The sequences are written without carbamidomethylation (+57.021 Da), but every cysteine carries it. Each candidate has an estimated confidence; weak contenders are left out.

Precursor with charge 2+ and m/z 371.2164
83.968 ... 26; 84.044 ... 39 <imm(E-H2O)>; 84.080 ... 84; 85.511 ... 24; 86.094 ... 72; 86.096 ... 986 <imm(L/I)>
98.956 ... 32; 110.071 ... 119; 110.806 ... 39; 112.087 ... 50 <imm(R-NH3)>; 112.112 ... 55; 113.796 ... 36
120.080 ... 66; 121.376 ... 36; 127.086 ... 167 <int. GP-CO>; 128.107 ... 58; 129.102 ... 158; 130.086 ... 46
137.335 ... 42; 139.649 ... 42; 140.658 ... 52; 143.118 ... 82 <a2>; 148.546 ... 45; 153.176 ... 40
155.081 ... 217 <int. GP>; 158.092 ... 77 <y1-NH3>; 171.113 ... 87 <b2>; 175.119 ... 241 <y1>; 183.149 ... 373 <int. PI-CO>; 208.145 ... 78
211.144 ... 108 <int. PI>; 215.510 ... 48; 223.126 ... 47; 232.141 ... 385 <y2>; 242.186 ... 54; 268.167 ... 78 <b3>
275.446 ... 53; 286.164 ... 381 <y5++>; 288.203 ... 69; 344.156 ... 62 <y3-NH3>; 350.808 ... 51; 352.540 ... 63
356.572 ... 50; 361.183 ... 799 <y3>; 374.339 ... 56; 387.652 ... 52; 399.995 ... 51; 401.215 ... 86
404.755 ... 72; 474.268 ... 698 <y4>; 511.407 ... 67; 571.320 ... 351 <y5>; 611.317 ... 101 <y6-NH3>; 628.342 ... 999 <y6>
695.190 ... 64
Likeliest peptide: IGPIEGR [0.99]
Modified residues: none | Formula: C32H56N10O10 | Error: +0.2 ppm | Matched intensity: 76% | Source protein: T9SS type A sorting domain-containing protein (Fjoh_3777, A5FDD4) | Protein's organism: Flavobacterium johnsoniae | Specificity: one end was not made by the enzyme | Order not fixed by the main ion series: none

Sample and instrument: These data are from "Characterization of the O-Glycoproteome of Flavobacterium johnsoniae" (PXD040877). Sample organism: Flavobacterium johnsoniae UW101. Conditions of this sample: strain: UW101; extract: SDS-PAGE gel bands, trypsin digest. Digested with trypsin. Which instrument? Orbitrap Fusion Lumos.